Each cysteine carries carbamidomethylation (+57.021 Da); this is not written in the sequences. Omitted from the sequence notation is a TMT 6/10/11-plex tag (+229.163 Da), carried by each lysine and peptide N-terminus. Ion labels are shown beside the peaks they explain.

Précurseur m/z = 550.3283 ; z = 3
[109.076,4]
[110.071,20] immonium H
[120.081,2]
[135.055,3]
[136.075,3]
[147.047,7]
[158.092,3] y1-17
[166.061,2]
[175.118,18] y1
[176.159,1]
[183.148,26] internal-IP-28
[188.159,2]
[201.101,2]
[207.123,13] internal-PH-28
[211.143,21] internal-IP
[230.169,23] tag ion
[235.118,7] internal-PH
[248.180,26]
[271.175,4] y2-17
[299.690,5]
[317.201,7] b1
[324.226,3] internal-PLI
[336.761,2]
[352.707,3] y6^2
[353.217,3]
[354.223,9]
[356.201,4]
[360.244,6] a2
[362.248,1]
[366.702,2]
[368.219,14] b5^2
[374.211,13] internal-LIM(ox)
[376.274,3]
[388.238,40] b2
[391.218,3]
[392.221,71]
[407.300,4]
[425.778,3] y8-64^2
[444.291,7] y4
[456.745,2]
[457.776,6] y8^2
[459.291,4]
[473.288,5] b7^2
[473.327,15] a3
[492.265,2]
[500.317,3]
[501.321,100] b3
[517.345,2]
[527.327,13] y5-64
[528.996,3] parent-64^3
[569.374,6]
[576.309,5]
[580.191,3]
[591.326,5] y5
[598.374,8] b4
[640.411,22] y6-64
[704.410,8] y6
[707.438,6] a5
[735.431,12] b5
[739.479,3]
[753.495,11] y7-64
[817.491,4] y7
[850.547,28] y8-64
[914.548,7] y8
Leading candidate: SAIPHPLIM(ox)GVIR
Posterior probability: 0.99
Elemental formula: C72[13C]4H130N19[15N]O18S; Error: -4.0 ppm; Explained intensity: 71%; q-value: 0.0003; Species: Mus musculus; Stretches of unproven order: G10-I12

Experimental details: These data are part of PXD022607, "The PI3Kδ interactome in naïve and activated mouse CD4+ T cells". organism=Mus musculus. Sample details: material: CD4+ T cell blasts; extract: streptavidin affinity purification; mixed: p110δ-AviTag vs control pull-down, unstimulated vs TCR-stimulated. Digestion enzyme: trypsin. Measured on Q Exactive Plus (HCD).